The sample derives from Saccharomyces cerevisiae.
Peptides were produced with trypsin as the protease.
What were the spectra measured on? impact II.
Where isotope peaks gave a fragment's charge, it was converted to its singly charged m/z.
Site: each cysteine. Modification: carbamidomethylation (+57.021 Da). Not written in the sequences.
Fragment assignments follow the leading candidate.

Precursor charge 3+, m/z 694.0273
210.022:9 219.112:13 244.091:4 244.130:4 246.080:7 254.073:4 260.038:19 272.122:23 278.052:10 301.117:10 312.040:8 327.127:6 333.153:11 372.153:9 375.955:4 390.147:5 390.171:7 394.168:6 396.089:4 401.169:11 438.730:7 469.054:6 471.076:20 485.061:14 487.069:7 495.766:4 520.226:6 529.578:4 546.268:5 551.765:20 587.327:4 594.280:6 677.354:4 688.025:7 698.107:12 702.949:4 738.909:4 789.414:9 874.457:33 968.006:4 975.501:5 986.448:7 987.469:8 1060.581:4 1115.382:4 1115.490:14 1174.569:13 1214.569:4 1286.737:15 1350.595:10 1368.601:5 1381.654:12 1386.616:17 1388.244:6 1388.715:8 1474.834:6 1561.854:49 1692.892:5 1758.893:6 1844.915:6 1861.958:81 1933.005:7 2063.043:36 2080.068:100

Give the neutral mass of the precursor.
With 1.00728 as the proton mass, (m/z − 1.00728) × 3 = 2079.060 Da.

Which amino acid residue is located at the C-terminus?
K = lysine.

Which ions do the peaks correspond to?
789.41 → y7
438.73 → y8^2
1060.58 → y10
587.33 → y11^2
1286.74 → y12
1474.83 → y14
1561.85 → y15
874.46 → y17^2
1861.96 → y18
1933.01 → y19
219.11 → b2
333.15 → b3
390.17 → b4
244.13 → y2-NH3
1844.92 → y18-NH3
688.03 → precursor-H2O^3
2080.07 → precursor
272.12 → internal-GVD
372.15 → internal-ANGE

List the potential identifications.
  FANGESSTILAISGVDRTNK (prob. 0.99)